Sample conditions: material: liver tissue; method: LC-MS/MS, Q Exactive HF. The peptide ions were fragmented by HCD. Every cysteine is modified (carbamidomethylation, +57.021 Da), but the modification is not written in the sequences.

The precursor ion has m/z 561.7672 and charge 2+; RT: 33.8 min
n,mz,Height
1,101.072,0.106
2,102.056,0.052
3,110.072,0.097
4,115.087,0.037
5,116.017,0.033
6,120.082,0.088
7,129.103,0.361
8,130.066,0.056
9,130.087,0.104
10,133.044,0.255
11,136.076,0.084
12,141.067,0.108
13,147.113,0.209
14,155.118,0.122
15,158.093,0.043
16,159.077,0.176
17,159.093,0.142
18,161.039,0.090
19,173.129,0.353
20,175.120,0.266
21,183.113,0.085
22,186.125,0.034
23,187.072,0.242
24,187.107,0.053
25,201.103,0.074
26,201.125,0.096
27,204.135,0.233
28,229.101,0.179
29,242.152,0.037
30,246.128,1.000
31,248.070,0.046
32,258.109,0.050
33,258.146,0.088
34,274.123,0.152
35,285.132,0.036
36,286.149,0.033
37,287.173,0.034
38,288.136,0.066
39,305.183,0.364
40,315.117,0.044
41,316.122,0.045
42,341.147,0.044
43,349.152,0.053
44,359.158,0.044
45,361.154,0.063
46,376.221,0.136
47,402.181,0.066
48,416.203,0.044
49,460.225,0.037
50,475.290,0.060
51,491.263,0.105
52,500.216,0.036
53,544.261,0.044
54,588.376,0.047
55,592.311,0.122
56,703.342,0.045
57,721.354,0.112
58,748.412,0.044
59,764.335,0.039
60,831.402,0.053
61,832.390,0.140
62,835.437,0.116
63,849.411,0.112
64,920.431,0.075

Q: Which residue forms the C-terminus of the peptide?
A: That is lysine (K).

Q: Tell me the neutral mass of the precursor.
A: A neutral mass of 1121.520 Da follows from (m/z − 1.00728) × 2.

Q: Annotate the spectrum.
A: [(246.128, "a2"), (305.183, "y3"), (129.103, "y1-H2O"), (133.044, "a1"), (204.135, "y2"), (147.113, "y1"), (159.077, "int TG"), (274.123, "b2"), (159.093, "immonium W"), (832.390, "y7-NH3"), (592.311, "y5"), (721.354, "y6"), (849.411, "y7"), (141.067, "int TG-H2O"), (101.072, "immonium Q"), (491.263, "y4"), (130.087, "y1-NH3"), (288.136, "int TW"), (402.181, "b3"), (187.107, "y2-NH3"), (831.402, "y7-H2O"), (102.056, "immonium E"), (258.109, "int QE"), (703.342, "y6-H2O"), (416.203, "y7-H2O 2+"), (341.147, "int QET-H2O"), (359.158, "int QET"), (242.152, "int LQ"), (186.125, "y2-H2O"), (287.173, "y3-H2O")]

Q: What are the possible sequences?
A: CLQETWTGK
Estimated probability: 99%

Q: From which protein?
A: Protein canopy homolog 4 (CNPY4, Q8N129), residues 196 to 204.

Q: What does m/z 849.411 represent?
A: The annotation at m/z 849.411 is y7, which stands for the last 7 residues (QETWTGK), charge 1+.

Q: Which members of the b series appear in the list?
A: b2 and b3.

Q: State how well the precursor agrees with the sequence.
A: The expected m/z is 561.7660, making the error +2.0 ppm.